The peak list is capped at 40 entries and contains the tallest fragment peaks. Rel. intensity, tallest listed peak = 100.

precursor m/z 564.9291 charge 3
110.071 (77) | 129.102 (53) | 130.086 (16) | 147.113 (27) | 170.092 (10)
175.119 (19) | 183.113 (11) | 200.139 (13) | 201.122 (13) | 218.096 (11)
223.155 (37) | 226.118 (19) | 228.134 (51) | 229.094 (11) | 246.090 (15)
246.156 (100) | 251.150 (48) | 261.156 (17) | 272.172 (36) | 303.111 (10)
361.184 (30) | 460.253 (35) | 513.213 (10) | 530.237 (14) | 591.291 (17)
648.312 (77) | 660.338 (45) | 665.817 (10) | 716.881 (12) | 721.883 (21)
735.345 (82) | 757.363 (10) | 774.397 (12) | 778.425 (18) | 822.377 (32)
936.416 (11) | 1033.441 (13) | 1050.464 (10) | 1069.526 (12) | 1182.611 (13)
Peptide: INMNGINNSSGMVDAR 0.99
Elemental formula: C66H113N23O25S2
Intensity explained: 53%
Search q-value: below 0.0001
What each peak is: y1 (175.119), a2 (200.139), int. NM-CO (218.096), b2 (228.134), int. NN (229.094), int. NM (246.090), y2 (246.156), int. MNG (303.111), y3 (361.184), y4 (460.253), b5-NH3 (513.213), b5 (530.237), y5 (591.291), y6 (648.312), y7 (735.345), b7 (757.363), y8 (822.377), y9 (936.416), y10-NH3 (1033.441), y10 (1050.464)

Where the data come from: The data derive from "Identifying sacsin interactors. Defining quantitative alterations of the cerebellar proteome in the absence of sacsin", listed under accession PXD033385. Species listed for the study: Homo sapiens and Mus musculus. Conditions of this sample: strain: C57BL/6; material: cerebellum; genotype: wild type; extract: whole tissue lysate (8 M urea); method: Orbitrap Exploris 480. Proteins were cut into peptides with trypsin. Precursor fragmentation: HCD.